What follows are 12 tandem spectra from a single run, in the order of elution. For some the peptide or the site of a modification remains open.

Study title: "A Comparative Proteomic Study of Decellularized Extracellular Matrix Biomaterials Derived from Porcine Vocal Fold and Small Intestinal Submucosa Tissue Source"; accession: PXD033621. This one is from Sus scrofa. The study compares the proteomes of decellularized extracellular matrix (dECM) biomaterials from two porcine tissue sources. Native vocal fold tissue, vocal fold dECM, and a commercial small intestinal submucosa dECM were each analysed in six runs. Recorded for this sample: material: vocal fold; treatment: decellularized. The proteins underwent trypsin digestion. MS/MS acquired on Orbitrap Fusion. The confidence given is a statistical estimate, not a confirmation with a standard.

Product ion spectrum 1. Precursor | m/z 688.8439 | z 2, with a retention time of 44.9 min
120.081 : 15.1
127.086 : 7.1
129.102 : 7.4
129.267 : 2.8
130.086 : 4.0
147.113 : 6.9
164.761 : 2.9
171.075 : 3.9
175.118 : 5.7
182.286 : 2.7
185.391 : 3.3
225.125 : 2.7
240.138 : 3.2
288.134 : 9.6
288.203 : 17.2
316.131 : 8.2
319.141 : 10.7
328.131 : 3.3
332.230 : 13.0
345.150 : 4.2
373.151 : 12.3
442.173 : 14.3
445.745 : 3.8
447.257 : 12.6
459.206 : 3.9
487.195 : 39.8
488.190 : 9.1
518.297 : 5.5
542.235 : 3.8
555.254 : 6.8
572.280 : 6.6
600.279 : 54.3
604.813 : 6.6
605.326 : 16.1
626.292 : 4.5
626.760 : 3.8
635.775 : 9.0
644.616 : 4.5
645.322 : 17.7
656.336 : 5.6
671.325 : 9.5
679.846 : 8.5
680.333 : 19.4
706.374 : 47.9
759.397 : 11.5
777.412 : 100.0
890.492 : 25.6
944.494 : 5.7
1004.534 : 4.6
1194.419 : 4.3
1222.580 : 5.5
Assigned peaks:
| m/z | ion |
|---|---|
| 147.11 | y(1) +K |
| 332.23 | y(3) +GK |
| 447.26 | y(4) +D |
| 518.30 | y(5) +A |
| 605.33 | y(6) +S |
| 706.37 | y(7) +T |
| 777.41 | y(8) +A |
| 890.49 | y(9) +I |
| 445.75 | y(9)++ |
| 1004.53 | y(10) +N |
| 604.81 | y(12)++ +FG |
| 316.13 | b(3) +[Gln->pyro-Glu]-QGF |
| 373.15 | b(4) +G |
| 487.20 | b(5) +N |
| 600.28 | b(6) +I |
| 671.33 | b(7) +A |
| 129.10 | y(1)-H2O |
| 130.09 | y(1)-NH3 |
| 759.40 | y(8)-H2O |
| 288.13 | a(3) |
| 572.28 | a(6) |
| 679.85 | precursor-H2O++ |
| 680.33 | precursor-NH3++ |
| 319.14 | int. FGN |
| 120.08 | imm F |
Possible identities:
1. [Gln->pyro-Glu]-QGFGNIATSADGKK [very high]
Mods: cyclisation to pyroglutamate on the N-terminus
Formula: C59H93N17O21
Precursor error: +0.0 ppm
Backbone bonds with an ion: 11 of 13

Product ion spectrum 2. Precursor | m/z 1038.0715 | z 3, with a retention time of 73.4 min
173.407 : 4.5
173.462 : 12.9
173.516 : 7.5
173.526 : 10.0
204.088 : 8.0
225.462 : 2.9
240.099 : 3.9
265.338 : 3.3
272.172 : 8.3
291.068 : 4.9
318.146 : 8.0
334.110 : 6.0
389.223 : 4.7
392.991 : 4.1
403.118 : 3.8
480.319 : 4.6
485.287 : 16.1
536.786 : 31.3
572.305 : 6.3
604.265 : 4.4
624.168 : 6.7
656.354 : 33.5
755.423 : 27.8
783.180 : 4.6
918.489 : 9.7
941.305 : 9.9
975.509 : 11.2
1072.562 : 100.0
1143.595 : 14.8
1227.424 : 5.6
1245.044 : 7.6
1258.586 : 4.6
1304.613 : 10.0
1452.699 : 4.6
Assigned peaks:
| m/z | ion |
|---|---|
| 485.29 | y(4) |
| 656.35 | y(6) +GN |
| 755.42 | y(7) +V |
| 918.49 | y(8) +Y |
| 975.51 | y(9) +G |
| 1072.56 | y(10) +P |
| 536.79 | y(10)++ |
| 1143.60 | y(11) +A |
| 572.31 | y(11)++ |
| 1304.61 | y(12) +C[Carboxymethyl] |
| 1245.04 | y(22)++ |
| 334.11 | b(3) +C[Carboxymethyl]TA |
| 624.17 | b(5) +C[Carboxymethyl]E |
| 941.31 | b(8) +PGY |
| 1227.42 | b(11) +TGQ |
| 291.07 | int. C[Carboxymethyl]E |
| 318.15 | int. PGY |
Possible identities:
1. C[Carboxymethyl]TAC[Carboxymethyl]EPGYTGQYC[Carboxymethyl]EQC[Carboxymethyl]APGYVGNPNVR [high]
Mods: carboxymethylation on C1, carboxymethylation on C4, carboxymethylation on C13 and carboxymethylation on C16
Formula: C128H186N34O49S4
Precursor error: -2.1 ppm
Backbone bonds with an ion: 12 of 26

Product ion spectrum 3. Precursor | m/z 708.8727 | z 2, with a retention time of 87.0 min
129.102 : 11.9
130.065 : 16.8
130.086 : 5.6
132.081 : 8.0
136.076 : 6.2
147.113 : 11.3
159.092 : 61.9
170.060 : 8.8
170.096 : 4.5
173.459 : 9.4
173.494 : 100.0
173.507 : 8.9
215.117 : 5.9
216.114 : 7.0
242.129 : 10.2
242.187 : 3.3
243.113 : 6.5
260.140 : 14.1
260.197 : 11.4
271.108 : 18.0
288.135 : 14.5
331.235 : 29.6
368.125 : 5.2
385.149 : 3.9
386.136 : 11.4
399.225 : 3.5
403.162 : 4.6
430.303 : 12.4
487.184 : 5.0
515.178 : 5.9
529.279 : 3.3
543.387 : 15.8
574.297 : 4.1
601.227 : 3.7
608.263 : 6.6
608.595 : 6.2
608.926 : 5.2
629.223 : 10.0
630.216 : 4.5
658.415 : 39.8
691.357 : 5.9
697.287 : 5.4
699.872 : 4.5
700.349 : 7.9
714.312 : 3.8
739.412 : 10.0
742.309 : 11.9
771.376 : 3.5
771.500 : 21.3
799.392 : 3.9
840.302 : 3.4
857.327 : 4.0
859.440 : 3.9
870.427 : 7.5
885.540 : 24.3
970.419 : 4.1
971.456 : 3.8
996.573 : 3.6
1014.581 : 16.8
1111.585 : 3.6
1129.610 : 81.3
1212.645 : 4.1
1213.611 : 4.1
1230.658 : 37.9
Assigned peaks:
| m/z | ion |
|---|---|
| 147.11 | y(1) +K |
| 260.20 | y(2) +L |
| 331.24 | y(3) +A |
| 430.30 | y(4) +V |
| 543.39 | y(5) +L |
| 658.42 | y(6) +D |
| 771.50 | y(7) +I |
| 885.54 | y(8) +N |
| 1014.58 | y(9) +E |
| 1129.61 | y(10) +D |
| 1230.66 | y(11) +T |
| 288.14 | b(2) +WT |
| 403.16 | b(3) +D |
| 129.10 | y(1)-H2O |
| 130.09 | y(1)-NH3 |
| 242.19 | y(2)-H2O |
| 996.57 | y(9)-H2O |
| 1212.65 | y(11)-H2O |
| 385.15 | b(3)-H2O |
| 629.22 | b(5)-NH3 |
| 742.31 | b(6)-NH3 |
| 857.33 | b(7)-NH3 |
| 970.42 | b(8)-NH3 |
| 260.14 | a(2) |
| 699.87 | precursor-H2O++ |
| 399.23 | int. DLVA |
| 159.09 | imm W |
Possible identities:
1. WTDENIDLVALK [very high]
Mods: none
Formula: C64H101N15O21
Precursor error: +0.8 ppm
Backbone bonds with an ion: 11 of 11

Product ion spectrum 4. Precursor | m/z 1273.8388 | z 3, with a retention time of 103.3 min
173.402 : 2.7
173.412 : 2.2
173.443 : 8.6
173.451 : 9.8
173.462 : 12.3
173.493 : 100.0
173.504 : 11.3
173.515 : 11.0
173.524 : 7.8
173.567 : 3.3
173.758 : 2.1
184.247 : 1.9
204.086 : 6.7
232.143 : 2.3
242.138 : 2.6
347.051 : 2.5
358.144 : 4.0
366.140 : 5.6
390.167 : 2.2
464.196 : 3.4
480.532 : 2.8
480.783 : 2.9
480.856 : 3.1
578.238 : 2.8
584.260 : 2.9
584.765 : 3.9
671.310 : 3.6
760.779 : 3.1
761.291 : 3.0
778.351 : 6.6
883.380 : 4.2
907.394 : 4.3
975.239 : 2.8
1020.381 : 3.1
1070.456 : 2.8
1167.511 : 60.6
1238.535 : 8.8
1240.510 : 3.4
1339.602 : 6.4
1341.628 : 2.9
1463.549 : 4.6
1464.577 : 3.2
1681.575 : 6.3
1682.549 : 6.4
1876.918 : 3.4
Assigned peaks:
| m/z | ion |
|---|---|
| 232.14 | y(2) +GR |
| 464.20 | y(4) +AC[Carboxymethyl] |
| 578.24 | y(5) +N |
| 778.35 | y(7) +SL |
| 907.39 | y(8) +E |
| 1070.46 | y(9) +Y |
| 1167.51 | y(10) +P |
| 584.26 | y(10)++ |
| 1238.54 | y(11) +A |
| 1339.60 | y(12) +T |
| 1020.38 | b(10) |
| 1463.55 | b(15) |
| 1681.58 | b(17) +GC[Carboxymethyl] |
| 358.14 | int. C[Carboxymethyl]PV |
| 390.17 | int. PYE |
| 671.31 | int. PVC[Carboxymethyl]LAE |
| 584.77 | y(10)++ isotope |
Possible identities:
1. VPGSSQSC[Carboxymethyl]SEGC[Carboxymethyl]GPAGC[Carboxymethyl]PVC[Carboxymethyl]LAEETAPYESLNAC[Carboxymethyl]GR [high]
Mods: carboxymethylation on C8, carboxymethylation on C12, carboxymethylation on C17, carboxymethylation on C20 and carboxymethylation on C34
Formula: C152H235N41O64S5
Precursor error: -1.4 ppm
Backbone bonds with an ion: 12 of 35

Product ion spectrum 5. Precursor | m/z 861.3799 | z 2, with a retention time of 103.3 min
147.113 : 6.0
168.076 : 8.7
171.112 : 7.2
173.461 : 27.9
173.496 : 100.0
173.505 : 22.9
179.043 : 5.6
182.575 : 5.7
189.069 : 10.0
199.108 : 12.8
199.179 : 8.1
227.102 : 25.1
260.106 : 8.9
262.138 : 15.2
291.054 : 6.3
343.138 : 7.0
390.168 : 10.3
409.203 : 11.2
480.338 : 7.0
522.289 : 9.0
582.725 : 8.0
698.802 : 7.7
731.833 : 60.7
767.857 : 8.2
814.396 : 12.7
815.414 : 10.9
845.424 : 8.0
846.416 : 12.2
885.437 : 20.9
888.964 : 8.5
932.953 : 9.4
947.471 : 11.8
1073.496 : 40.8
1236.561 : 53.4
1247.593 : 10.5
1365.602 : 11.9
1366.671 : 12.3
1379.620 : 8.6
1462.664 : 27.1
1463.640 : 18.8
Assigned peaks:
| m/z | ion |
|---|---|
| 147.11 | y(1) +K |
| 262.14 | y(2) +D |
| 409.20 | y(3) +F |
| 522.29 | y(4) +L |
| 814.40 | y(6) +EY |
| 885.44 | y(7) +A |
| 1073.50 | y(9) +GM |
| 1236.56 | y(10) +Y |
| 1365.60 | y(11) +E |
| 1462.66 | y(12) +P |
| 731.83 | y(12)++ |
| 189.07 | b(2) +MG |
| 260.11 | b(3) +A |
| 199.11 | int. PE-CO |
| 227.10 | int. PE |
| 390.17 | int. PEY |
Possible identities:
1. MGAPEYGMAEYLFDK [very high]
Mods: none
Formula: C78H112N16O24S2
Precursor error: -1.4 ppm
Backbone bonds with an ion: 11 of 14

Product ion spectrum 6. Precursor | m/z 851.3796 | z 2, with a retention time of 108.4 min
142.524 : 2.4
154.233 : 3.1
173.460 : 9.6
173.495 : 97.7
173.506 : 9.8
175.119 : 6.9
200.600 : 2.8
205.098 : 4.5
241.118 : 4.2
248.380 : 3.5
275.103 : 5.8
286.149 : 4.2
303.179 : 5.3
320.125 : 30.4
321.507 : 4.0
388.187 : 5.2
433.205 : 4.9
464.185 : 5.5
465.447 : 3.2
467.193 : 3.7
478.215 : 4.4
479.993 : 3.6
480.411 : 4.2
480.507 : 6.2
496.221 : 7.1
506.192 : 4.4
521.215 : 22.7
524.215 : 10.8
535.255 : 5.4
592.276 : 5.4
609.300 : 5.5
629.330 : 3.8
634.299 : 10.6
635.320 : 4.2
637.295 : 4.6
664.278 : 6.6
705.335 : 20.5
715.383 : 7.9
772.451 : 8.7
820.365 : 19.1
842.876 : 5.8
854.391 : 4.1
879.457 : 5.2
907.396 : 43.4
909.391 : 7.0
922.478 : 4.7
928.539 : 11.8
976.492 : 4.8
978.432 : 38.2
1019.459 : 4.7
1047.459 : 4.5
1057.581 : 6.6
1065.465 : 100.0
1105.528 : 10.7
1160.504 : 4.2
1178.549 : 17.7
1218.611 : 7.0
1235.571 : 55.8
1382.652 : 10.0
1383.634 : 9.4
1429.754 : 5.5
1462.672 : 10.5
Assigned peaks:
| m/z | ion |
|---|---|
| 175.12 | y(1) +R |
| 303.18 | y(2) +Q |
| 521.22 | y(4) +GC[Carboxymethyl] |
| 634.30 | y(5) +L |
| 705.34 | y(6) +A |
| 820.37 | y(7) +D |
| 907.40 | y(8) +S |
| 978.43 | y(9) +A |
| 1065.47 | y(10) +S |
| 1178.55 | y(11) +L |
| 1235.57 | y(12) +G |
| 320.13 | b(3) +DGF |
| 467.19 | b(4) +F |
| 524.22 | b(5) +G |
| 637.30 | b(6) +L |
| 286.15 | y(2)-NH3 |
| 1047.46 | y(10)-H2O |
| 496.22 | a(5) |
| 609.30 | a(6) |
| 842.88 | precursor-NH3++ |
| 205.10 | int. GF |
Possible identities:
1. DGFFGLSASDALGC[Carboxymethyl]QR [very high]
Mods: carboxymethylation on C14
Formula: C72H108N20O26S
Precursor error: -1.0 ppm
Backbone bonds with an ion: 12 of 15

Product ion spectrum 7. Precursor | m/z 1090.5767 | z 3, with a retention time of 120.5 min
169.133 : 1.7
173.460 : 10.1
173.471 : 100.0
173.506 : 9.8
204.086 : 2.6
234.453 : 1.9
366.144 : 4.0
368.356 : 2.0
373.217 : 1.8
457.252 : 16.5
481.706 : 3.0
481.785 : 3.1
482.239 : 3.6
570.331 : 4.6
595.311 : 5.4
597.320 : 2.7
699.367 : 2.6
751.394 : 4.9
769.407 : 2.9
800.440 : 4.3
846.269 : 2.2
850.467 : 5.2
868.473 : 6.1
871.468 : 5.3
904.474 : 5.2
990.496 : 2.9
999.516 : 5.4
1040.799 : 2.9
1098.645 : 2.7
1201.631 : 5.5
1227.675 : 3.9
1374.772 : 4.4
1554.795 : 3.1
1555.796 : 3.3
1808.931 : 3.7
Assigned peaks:
| m/z | ion |
|---|---|
| 457.25 | y(4) |
| 570.33 | y(5) +L |
| 699.37 | y(6) +E |
| 800.44 | y(7) +T |
| 871.47 | y(8) +A |
| 999.52 | y(9) +Q |
| 1554.80 | y(14) |
| 904.47 | y(17)++ +PVG |
| 1201.63 | y(23)++ |
| 769.41 | b(8) |
| 868.47 | b(9) +V |
| 751.39 | b(8)-H2O |
| 850.47 | b(9)-H2O |
| 595.31 | int. PTGPEL |
| 1555.80 | y(14) isotope |
Possible identities:
1. EVATPATVVPTGPELPVGPVMDLQATELPGQR [high]
Mods: none
Formula: C144H237N37O47S
Precursor error: +2.1 ppm
Backbone bonds with an ion: 10 of 31
Protein match: Collagen alpha-1(VII) chain (COL7A1, A0A8D1EJ20)

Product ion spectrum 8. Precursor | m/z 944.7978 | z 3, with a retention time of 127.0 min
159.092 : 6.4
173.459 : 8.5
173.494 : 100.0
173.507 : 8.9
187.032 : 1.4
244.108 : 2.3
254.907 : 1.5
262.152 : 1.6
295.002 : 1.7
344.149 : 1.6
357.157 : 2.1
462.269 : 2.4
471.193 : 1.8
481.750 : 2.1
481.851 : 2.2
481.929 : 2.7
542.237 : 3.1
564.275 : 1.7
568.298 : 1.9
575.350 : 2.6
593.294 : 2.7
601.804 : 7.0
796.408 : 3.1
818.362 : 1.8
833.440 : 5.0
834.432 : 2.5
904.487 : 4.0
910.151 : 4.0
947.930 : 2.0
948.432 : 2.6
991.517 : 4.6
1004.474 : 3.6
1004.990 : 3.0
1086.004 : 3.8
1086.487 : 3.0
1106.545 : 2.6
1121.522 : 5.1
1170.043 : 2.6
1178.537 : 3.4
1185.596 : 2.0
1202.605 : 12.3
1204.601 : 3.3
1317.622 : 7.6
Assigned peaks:
| m/z | ion |
|---|---|
| 262.15 | y(2) +SR |
| 462.27 | y(4) +TV |
| 575.35 | y(5) +L |
| 833.44 | y(7) +EE |
| 904.49 | y(8) +A |
| 991.52 | y(9) +S |
| 1202.61 | y(11) +PN |
| 601.80 | y(11)++ |
| 1317.62 | y(12) +D |
| 344.15 | b(3) +LDD |
| 1185.60 | y(11)-NH3 |
| 593.29 | y(11)-NH3++ |
| 818.36 | b(7)-NH3 |
| 568.30 | int. PLLDE |
Possible identities:
1. LDDYLNTPLLDEIDPNSAEELTVSR [high]
Mods: none
Formula: C122H194N30O47
Precursor error: +0.1 ppm
Backbone bonds with an ion: 9 of 24
Protein match: Chloride intracellular channel protein (CLIC2, A0A8W4FPB8)

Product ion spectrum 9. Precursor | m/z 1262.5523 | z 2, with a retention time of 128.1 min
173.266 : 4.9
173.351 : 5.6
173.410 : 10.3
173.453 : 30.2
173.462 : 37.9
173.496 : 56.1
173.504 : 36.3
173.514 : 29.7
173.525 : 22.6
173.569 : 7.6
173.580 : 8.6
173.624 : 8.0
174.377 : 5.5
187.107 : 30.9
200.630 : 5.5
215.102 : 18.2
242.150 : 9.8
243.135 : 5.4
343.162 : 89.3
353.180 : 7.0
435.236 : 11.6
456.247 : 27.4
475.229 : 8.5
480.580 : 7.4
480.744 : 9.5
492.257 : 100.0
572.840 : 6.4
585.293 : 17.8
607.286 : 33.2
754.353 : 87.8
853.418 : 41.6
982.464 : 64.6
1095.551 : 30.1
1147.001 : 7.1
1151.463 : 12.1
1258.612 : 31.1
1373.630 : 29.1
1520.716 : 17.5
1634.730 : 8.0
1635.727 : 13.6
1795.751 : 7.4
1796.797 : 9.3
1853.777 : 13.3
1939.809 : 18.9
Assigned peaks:
| m/z | ion |
|---|---|
| 435.24 | y(3) +PYR |
| 492.26 | y(4) +G |
| 607.29 | y(5) +D |
| 754.35 | y(6) +F |
| 853.42 | y(7) +V |
| 982.46 | y(8) +E |
| 1095.55 | y(9) +I |
| 1258.61 | y(10) +Y |
| 1373.63 | y(11) +D |
| 1520.72 | y(12) +F |
| 1634.73 | y(13) +N |
| 1795.75 | y(14) +C[Carboxymethyl] |
| 1939.81 | y(16) +SG |
| 215.10 | b(2) +DV |
| 343.16 | b(3) +Q |
| 456.25 | b(4) +L |
| 585.29 | b(5) +E |
| 1151.46 | b(10) |
| 475.23 | y(4)-NH3 |
| 1147.00 | y(19)-NH3++ |
| 187.11 | a(2) |
| 242.15 | int. QL |
| 243.14 | int. LE |
| 1635.73 | y(13) isotope |
Possible identities:
1. DVQLESGC[Carboxymethyl]NFDYIEVFDGPYR [very high]
Mods: carboxymethylation on C8
Formula: C112H158N26O39S
Precursor error: +0.0 ppm
Backbone bonds with an ion: 16 of 20

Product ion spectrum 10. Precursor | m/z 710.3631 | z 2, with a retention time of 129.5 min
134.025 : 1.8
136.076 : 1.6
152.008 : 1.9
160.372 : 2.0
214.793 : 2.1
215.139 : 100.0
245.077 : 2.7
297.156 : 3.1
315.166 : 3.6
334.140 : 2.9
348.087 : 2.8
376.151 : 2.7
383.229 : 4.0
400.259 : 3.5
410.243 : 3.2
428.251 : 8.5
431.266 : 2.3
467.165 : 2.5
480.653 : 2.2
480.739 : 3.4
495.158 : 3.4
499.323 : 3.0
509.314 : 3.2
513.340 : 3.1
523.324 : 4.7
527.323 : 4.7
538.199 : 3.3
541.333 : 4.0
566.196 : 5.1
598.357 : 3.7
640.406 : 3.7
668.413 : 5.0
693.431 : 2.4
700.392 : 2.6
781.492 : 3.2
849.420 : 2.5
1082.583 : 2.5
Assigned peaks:
| m/z | ion |
|---|---|
| 215.14 | y(2) +PV |
| 376.15 | y(3) +C[Carboxymethyl] |
| 315.17 | b(4) |
| 428.25 | b(5) +L |
| 541.33 | b(6) +I |
| 640.41 | b(7) +V |
| 297.16 | b(4)-H2O |
| 410.24 | b(5)-H2O |
| 523.32 | b(6)-H2O |
| 693.43 | b(8)-H2O |
| 513.34 | a(6) |
| 334.14 | int. FEG |
| 348.09 | int. EGC[Carboxymethyl] |
| 431.27 | int. IVAF |
Possible identities:
1. LGGSLIVAFEGC[Carboxymethyl]PV [high]
Mods: carboxymethylation on C12
Formula: C64H102N14O20S
Precursor error: +0.1 ppm
Backbone bonds with an ion: 6 of 13

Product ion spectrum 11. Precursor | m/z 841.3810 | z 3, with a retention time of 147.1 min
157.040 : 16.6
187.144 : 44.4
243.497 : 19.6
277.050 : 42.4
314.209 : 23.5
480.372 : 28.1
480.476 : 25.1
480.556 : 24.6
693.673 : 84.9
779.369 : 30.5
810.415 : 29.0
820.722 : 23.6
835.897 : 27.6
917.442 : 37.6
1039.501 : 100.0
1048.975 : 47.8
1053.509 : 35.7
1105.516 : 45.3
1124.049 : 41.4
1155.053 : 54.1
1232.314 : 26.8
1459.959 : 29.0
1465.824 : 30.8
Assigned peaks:
| m/z | ion |
|---|---|
| 810.42 | y(7) |
| 1053.51 | y(9) +DQ |
| 779.37 | y(13)++ |
| 917.44 | y(15)++ +YL |
| 1039.50 | y(17)++ +PF |
| 277.05 | b(2) +C[Carboxymethyl]D |
Possible identities:
1. C[Carboxymethyl]DPAPFYLFDEIDQALDAQHR [high]
Mods: carboxymethylation on C1
Formula: C112H160N28O37S
Precursor error: -0.3 ppm
Backbone bonds with an ion: 6 of 20
Protein match: Structural maintenance of chromosomes protein (SMC3, A0A8W4FFA1)

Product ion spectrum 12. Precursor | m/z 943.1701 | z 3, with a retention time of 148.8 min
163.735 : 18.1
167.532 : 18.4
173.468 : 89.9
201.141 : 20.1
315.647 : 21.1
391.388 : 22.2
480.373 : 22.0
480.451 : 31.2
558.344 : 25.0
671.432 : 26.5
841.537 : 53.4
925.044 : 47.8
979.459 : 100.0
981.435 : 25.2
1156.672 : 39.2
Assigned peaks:
| m/z | ion |
|---|---|
| 558.34 | y(5) |
| 671.43 | y(6) +L |
| 841.54 | y(8) +GL |
| 925.04 | y(19)++ |
| 979.46 | b(12) |
Possible identities:
1. APGPEAGAAGAEPPGAALSVDVTGLLAQLAR [low]